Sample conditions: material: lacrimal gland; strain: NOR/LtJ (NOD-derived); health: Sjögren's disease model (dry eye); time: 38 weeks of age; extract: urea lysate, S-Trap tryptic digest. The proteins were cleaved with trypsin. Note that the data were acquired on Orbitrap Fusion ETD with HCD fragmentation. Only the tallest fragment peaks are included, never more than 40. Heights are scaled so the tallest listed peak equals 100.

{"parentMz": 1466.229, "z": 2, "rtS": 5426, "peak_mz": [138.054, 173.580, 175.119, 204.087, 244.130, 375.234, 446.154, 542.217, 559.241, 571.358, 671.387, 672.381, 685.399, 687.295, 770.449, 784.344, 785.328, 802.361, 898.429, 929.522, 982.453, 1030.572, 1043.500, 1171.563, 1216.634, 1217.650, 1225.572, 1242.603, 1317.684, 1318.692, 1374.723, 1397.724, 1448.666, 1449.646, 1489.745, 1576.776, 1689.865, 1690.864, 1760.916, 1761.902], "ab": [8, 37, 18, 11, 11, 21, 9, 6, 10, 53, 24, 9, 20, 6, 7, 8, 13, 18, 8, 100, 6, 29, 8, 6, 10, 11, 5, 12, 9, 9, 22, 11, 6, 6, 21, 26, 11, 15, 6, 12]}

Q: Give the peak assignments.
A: {"y1": 175.119, "y3": 375.234, "y5": 571.358, "y6": 685.399, "y8": 929.522, "y9": 1030.572, "y10": 1216.634, "y11": 1317.684, "y12": 1374.723, "y13": 1489.745, "y14": 1576.776, "y15": 1689.865, "y16": 1760.916, "b3": 244.130, "b8": 802.361, "b10": 1043.500, "b11": 1171.563, "b12": 1242.603, "b8-H2O": 784.344, "b8-NH3": 785.328, "b12-NH3": 1225.572, "int(SDNE)": 446.154, "y11 M+1": 1318.692, "y15 M+1": 1690.864}

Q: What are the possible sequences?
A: SGVISDNELQQALSN[+0.9840]GTWTPFNPVTVR - confident, 99%

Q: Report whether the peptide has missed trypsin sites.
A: Count: 0.

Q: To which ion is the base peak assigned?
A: The peak at m/z 929.522 belongs to y8, i.e. the last 8 residues (PFNPVTVR), charge 1+.